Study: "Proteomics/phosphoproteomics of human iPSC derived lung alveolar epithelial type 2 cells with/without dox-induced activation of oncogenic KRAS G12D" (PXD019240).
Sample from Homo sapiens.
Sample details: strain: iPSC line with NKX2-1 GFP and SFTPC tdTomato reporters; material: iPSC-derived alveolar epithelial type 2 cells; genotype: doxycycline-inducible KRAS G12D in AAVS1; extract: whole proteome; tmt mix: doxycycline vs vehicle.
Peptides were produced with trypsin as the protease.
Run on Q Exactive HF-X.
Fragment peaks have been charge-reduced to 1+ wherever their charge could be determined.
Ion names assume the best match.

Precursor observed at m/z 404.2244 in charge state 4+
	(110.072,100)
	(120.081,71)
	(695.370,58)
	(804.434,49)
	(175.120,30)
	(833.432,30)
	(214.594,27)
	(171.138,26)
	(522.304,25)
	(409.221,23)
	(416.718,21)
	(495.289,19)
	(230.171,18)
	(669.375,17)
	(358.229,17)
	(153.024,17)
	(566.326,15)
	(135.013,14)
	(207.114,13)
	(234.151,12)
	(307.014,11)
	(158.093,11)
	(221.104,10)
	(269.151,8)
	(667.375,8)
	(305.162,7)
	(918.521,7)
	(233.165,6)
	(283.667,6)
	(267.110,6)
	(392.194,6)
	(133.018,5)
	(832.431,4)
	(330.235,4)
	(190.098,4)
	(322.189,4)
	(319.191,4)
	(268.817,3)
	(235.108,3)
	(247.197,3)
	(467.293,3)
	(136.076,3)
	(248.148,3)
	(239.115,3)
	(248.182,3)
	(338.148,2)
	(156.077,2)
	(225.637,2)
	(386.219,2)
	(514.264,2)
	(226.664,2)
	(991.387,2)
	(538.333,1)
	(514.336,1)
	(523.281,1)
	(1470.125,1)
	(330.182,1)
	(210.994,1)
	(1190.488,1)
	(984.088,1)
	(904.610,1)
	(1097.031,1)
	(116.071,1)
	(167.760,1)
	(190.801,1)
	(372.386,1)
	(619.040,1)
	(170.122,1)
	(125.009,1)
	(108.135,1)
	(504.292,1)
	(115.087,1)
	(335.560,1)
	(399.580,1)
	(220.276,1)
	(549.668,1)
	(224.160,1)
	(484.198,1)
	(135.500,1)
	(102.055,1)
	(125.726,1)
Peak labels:
102.055 E immonium
110.072 H immonium
120.081 F immonium
158.093 y1-NH3
175.120 y1
207.114 internal SF-CO
230.171 cleaved tag
235.108 internal SF
239.115 internal EH-CO
248.148 b2(2+)
267.110 internal EH
283.667 b3(2+)
305.162 y2-NH3
322.189 y2
330.235 a1
338.148 internal HAE
358.229 b1
392.194 y3-NH3
409.221 y3
416.718 b5(2+)
467.293 a2
495.289 b2
504.292 y4-H2O
522.304 y4
538.333 a3
566.326 b3
667.375 a4
669.375 y5
695.370 b4
804.434 a5
832.431 b5
Sequences that fit:
1. [+229.1629]-QHAEHIFLSFR (prob. 99%)
Modified residues: a TMT 6/10/11-plex tag on the N-terminus
Mass error: +0.5 ppm
Bonds covered: 10 of 10
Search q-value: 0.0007
Residues whose order the peaks leave open: none